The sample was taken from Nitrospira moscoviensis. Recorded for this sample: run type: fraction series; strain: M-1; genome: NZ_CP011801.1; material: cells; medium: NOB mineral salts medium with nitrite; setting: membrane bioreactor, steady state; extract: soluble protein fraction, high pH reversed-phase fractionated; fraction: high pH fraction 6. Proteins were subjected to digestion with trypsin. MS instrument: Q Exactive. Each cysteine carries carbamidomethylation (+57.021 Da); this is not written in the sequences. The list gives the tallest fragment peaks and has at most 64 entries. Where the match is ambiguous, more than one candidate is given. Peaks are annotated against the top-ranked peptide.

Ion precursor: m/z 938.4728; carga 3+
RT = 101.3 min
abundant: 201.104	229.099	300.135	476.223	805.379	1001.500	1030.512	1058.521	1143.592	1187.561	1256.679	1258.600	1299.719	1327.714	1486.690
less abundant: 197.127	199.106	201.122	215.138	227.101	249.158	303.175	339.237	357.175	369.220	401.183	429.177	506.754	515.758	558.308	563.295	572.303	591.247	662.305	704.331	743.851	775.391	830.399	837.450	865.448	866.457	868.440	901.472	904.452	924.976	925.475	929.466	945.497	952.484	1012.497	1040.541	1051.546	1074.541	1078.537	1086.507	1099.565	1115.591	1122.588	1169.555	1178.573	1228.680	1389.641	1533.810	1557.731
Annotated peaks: 476.223 y3, 591.247 y4, 704.331 y5, 805.379 y6, 904.452 y7, 1001.500 y8, 1058.521 y9, 1187.561 y10, 1258.600 y11, 1389.641 y12, 1486.690 y13, 743.851 y13^2, 1557.731 y14, 830.399 b8, 929.466 b9, 1030.512 b10, 515.758 b10^2, 1143.592 b11, 572.303 b11^2, 1256.679 b12, 1327.714 b13, 1169.555 y10-H2O, 1012.497 b10-H2O, 506.754 b10-H2O^2, 563.295 b11-H2O^2, 901.472 a9, 1228.680 a12, 1299.719 a13, 197.127 PV internal, 201.104 PM-CO internal, 201.122 SL internal, 215.138 TL internal, 229.099 PM internal, 300.135 APM internal, 429.177 PMAE internal
Match: SGVDSLRDVTLLAPMAEGPVTIDWDR
How sure: 99%
Precursor mass error: -3.5 ppm
Explained intensity: 78%
Backbone bonds with an ion: 16 of 25
From protein: ATP-binding protein (NITMOv2_0506, A0A0K2G8N2)
Protein positions: 561-586
Precursor neutral mass: 2812.397 Da
Order taken from the database: S1-D8, W24-R26